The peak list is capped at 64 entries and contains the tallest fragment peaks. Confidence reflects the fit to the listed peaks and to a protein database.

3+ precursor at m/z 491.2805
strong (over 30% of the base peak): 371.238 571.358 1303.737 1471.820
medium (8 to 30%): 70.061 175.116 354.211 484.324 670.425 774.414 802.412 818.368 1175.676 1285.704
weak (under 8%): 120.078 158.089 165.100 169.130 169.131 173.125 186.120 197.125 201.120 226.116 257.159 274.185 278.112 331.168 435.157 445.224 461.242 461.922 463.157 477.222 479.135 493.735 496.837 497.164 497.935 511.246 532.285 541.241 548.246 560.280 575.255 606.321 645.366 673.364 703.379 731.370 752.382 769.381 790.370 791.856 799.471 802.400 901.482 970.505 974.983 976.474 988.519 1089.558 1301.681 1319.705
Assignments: no ion series assigned
Best hit: none found
Measured neutral mass: 1470.820 Da

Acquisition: Organism(s): Cuniculiplasma divulgatum. Recorded for this sample: strain: S5 (JCM 30642T); material: cells; medium: modified DSMZ medium 88. enzyme=trypsin.